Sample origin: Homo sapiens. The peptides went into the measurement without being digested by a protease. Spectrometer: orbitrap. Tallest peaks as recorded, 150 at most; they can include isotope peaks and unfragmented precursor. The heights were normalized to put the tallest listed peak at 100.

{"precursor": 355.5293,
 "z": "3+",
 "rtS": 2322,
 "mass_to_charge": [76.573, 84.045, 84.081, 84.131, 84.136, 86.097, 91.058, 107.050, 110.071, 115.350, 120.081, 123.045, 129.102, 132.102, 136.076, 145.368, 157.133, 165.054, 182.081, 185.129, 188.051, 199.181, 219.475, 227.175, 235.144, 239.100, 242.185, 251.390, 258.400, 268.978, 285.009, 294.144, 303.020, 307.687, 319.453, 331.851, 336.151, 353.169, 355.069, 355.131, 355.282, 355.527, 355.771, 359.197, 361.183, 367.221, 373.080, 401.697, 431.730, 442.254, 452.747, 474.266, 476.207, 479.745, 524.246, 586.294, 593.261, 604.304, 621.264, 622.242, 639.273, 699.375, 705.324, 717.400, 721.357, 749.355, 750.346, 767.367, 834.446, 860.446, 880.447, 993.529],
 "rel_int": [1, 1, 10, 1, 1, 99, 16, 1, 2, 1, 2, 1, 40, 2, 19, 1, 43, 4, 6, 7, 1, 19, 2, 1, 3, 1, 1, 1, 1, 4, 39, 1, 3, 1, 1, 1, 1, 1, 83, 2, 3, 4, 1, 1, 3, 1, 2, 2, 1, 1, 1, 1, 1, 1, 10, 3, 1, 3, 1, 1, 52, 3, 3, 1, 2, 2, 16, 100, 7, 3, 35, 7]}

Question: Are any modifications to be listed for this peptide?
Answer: No, there is none to report.

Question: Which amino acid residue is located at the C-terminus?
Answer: Tyrosine (Y)

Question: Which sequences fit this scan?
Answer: ALIKDREGY (almost certain, 99%)

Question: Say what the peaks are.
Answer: y1 at 182.081 | y2 at 239.100 | y4 at 524.246 | y5 at 639.273 | y6 at 767.367 | y7 at 880.447 | y8 at 993.529 | y8 3+ at 331.851 | b2 at 185.129 | b8 2+ at 442.254 | y5-H2O at 621.264 | y5-NH3 at 622.242 | y6-H2O at 749.355 | y6-NH3 at 750.346 | a2 at 157.133 | prec 3+ at 355.527 | LI-CO internal at 199.181 | LI internal at 227.175 | IK internal at 242.185 | Imm-E-H2O at 84.045 | Imm-K-NH3 at 84.081 | Imm-L/I at 86.097 | Imm-Y at 136.076